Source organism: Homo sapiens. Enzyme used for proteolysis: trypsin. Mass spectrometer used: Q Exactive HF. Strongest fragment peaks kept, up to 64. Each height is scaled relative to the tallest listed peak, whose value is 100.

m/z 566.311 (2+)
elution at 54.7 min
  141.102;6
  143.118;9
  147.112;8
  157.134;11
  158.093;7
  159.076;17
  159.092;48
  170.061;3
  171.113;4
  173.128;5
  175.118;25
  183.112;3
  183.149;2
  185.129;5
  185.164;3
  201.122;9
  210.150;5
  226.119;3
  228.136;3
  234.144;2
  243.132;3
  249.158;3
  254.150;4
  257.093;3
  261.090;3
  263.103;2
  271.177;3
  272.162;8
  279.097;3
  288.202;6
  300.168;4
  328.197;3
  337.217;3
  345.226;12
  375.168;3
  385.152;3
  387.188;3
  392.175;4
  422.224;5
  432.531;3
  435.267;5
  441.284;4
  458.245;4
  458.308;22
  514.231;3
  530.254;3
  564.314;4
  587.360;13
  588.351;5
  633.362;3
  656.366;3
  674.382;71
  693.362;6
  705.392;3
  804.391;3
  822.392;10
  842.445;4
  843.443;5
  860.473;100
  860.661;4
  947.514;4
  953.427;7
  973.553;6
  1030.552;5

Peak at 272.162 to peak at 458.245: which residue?
The spacing of 186.083 matches tryptophan (W), whose residue mass is 186.079.

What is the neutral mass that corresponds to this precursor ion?
Using (m/z − 1.00728) × 2, the mass is 1130.607 Da.

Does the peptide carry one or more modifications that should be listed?
No.

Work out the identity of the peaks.
175.118 → y1 +R
288.202 → y2 +L
345.226 → y3 +G
458.308 → y4 +L
587.360 → y5 +E
674.382 → y6 +S
860.473 → y7 +W
973.553 → y8 +I
1030.552 → y9 +G
159.076 → b2 +TG
272.162 → b3 +I
458.245 → b4 +W
158.093 → y1-17
271.177 → y2-17
328.197 → y3-17
441.284 → y4-17
656.366 → y6-18
842.445 → y7-18
843.443 → y7-17
422.224 → y7-17^2+
254.150 → b3-18
143.118 → int(GI-28)
171.113 → int(GI)
387.188 → int(SELG)
159.092 → immonium W

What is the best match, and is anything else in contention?
1. TGIWSELGLR, 0.99

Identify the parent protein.
Spermatid maturation protein 1 (SPEM1, Q8N4L4), residues 192 to 201.

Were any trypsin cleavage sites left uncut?
None.